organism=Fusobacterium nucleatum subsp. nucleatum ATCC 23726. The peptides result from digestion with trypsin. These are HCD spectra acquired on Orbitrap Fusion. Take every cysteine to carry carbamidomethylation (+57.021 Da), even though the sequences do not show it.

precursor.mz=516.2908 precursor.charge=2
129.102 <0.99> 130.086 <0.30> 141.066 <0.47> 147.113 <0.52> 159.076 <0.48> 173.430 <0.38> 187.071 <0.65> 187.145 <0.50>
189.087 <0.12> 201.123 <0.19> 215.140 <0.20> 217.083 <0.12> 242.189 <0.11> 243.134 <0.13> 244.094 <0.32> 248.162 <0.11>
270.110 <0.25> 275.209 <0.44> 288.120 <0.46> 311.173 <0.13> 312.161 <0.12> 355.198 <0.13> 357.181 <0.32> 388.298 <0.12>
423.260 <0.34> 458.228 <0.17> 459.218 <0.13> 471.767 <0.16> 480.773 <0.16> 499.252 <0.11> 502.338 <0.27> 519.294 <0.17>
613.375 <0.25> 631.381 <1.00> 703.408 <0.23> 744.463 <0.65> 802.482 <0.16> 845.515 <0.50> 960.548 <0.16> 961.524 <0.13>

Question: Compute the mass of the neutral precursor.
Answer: (m/z − 1.00728) × 2 = 1030.567 Da.

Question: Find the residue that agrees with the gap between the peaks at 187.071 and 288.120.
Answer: The gap equals 101.049 and corresponds to threonine (T), which has a residue mass of 101.048.

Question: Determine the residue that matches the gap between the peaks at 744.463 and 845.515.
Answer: Peak-to-peak difference 101.052; matches threonine (T), residue mass 101.048.

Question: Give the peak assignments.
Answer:
* 129.102 = y1-H2O
* 130.086 = y1-NH3
* 147.113 = y1
* 159.076 = a2
* 187.071 = b2
* 187.145 = TL-CO internal
* 189.087 = DT-CO internal
* 215.140 = TL internal
* 217.083 = DT internal
* 242.189 = IK internal
* 243.134 = LE internal
* 244.094 = EN internal
* 270.110 = b3-H2O
* 275.209 = y2
* 288.120 = b3
* 357.181 = LEN internal
* 388.298 = y3
* 423.260 = y7²⁺
* 458.228 = TLEN internal
* 471.767 = y8-H2O²⁺
* 480.773 = y8²⁺
* 502.338 = y4
* 613.375 = y5-H2O
* 631.381 = y5
* 744.463 = y6
* 845.515 = y7
* 960.548 = y8

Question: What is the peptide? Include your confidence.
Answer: {"ADTLENIKK": "99%"}

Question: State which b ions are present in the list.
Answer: b2 and b3.

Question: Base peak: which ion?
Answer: That's y5 at m/z 631.381, in other words the last 5 residues (ENIKK), charge 1+.

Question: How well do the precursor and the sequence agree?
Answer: The error is +1.1 ppm relative to the theoretical m/z of 516.2902.